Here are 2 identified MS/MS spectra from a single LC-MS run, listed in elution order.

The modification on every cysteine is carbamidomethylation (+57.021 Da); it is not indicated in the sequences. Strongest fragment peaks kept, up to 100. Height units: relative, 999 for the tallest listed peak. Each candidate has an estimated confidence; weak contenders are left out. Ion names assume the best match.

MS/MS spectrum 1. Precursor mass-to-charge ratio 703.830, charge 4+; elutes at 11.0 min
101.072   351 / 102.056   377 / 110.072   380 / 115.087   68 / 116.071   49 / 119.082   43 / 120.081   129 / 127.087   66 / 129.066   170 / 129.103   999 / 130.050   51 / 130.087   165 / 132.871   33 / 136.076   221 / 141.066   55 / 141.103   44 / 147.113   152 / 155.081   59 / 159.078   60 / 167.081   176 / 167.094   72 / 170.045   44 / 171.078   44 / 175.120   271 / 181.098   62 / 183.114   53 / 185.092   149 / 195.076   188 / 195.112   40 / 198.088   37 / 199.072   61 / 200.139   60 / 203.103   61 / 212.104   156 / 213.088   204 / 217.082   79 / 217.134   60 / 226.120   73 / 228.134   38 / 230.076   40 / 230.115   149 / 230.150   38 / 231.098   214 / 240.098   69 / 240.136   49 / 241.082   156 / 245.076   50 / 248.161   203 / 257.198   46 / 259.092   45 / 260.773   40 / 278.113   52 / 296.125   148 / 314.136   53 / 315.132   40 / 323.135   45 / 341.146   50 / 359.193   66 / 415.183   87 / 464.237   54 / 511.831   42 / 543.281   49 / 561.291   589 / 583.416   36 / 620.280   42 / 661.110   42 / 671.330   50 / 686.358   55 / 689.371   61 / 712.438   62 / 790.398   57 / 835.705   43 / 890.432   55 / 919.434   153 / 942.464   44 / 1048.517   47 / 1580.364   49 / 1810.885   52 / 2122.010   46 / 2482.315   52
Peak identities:
147.113: y1 +K
248.161: y2 +T
464.237: y4 +SE
561.291: y5 +P
790.398: y7 +TQ
919.434: y8 +E
257.198: b2 +KK
129.103: b2^2+
130.087: y1-NH3
230.150: y2-H2O
116.071: y2-NH3^2+
359.193: y3-H2O
543.281: y5-H2O
671.330: y6-H2O
296.125: internal PSE-H2O
314.136: internal PSE
415.183: internal PSET
620.280: internal PFM(+15.99)LD
101.072: imm Q
102.056: imm E
120.081: imm F
Rank 1: KKKPFM(+15.99)LDEEGDTQTEETQPSETK [90%]
Matched intensity: 44%
Backbone bonds with an ion: 7 of 23
Residues the ladder does not order: K3-E16, T18-Q19, S21-E22

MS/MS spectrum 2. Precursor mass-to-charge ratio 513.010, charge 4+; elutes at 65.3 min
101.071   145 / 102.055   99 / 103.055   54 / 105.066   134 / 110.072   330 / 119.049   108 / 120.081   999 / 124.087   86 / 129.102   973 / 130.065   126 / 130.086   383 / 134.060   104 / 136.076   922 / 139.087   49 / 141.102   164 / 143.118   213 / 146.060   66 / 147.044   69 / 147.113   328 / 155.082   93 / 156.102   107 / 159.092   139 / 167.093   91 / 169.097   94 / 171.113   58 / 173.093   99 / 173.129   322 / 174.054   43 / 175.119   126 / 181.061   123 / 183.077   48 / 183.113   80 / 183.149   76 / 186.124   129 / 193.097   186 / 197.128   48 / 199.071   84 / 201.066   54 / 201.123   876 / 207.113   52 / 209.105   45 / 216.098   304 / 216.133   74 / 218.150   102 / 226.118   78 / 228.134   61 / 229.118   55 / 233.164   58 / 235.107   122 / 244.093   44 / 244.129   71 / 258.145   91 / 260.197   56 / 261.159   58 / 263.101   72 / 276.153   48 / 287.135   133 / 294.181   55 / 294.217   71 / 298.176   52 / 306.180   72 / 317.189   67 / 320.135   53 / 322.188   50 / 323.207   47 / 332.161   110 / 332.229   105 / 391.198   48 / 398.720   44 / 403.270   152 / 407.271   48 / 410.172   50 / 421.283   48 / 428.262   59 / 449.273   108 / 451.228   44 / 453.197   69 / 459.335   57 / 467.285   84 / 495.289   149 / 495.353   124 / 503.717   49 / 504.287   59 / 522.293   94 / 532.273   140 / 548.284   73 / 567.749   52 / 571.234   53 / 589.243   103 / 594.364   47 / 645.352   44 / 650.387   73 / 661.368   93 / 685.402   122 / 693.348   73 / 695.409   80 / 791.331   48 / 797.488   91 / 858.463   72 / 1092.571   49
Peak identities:
147.113: y1 +K
260.197: y2 +L
407.271: y3 +F
522.293: y4 +D
650.387: y5 +K
129.102: y1-H2O
130.086: y1-NH3
504.287: y4-H2O
183.077: b2-H2O
320.135: b3-H2O
453.197: b8-H2O^2+
503.717: b9-H2O^2+
567.749: b10-H2O^2+
102.055: a1
173.093: a2
391.198: internal KDF
101.071: imm Q
110.072: imm H
120.081: imm F
Rank 1: EAHDRAENTQFVKDFLK as its M+1 isotope [85%]; alternatively none of these [15%]
Matched intensity: 31%
Backbone bonds with an ion: 5 of 16
Residues the ladder does not order: E1-V12

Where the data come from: Organism: Homo sapiens. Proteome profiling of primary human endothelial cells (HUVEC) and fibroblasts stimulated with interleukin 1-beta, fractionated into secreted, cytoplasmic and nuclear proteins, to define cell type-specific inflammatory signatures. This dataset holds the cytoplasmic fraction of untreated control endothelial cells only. Cells fractionated into secreted, cytoplasmic and nuclear proteins; cytoplasmic proteins digested for data-dependent bottom-up LC-MS/MS on a Q Exactive Orbitrap; MaxQuant label-free quantification. The sample: strain: HUVEC (primary human umbilical vein endothelial cells); material: endothelial cells; extract: cytoplasmic protein fraction; treatment: untreated control; method: Q Exactive, data-dependent acquisition, label-free. The peptides result from digestion with trypsin. Dissociation method: HCD.